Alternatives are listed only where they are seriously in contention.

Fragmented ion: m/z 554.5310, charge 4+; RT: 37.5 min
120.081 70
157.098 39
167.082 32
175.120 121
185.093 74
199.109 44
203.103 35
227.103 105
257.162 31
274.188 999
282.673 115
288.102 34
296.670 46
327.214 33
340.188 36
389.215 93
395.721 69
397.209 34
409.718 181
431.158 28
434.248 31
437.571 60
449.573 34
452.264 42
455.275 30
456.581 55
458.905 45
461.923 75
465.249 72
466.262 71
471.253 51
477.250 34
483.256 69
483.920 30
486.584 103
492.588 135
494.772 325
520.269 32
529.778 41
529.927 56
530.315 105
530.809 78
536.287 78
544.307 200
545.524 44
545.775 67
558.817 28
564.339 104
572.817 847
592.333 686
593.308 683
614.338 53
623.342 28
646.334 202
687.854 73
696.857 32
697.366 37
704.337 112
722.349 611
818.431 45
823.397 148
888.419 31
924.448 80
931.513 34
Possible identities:
* GIRQHPELGVGM(ox)TTEGFDVR | firm
Chemical formula: C94H151N29O31S
Monoisotopic mass: 2214.0852 Da
Mass error: +4.4 ppm
Explained intensity: 79%
Source protein: Intraflagellar transport protein 70A (IFT70A, Q86WT1)
Location: 218-237
Species: Homo sapiens
Precursor neutral mass: 2214.095 Da
Residues the ladder does not order: G1-R3, P6-E7
Ion assignments: immonium F 120.081; internal GV 157.098; y(1) 175.120; internal TT-H2O 185.093; internal PE-CO 199.109; internal TT 203.103; internal PE 227.103; y(2)-NH3 257.162; y(2) 274.188; b(5)++ 296.670; b(3) 327.214; internal PEL 340.188; y(3) 389.215; internal PELG 397.209; b(7)++ 409.718; b(4) 455.275; b(8)++ 466.262; internal HPEL 477.250; b(9)++ 494.772; y(4) 536.287; b(10)++ 544.307; a(5) 564.339; b(11)++ 572.817; b(5) 592.333; y(5) 593.308; b(12)++ 646.334; b(13)-H2O++ 687.854; b(13)++ 696.857; y(6)-H2O 704.337; y(6) 722.349; b(7) 818.431; y(7) 823.397; y(8) 924.448; b(8) 931.513

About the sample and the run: In terms of species, the sample is from Homo sapiens. The protease here was trypsin. The data were collected using HCD fragmentation.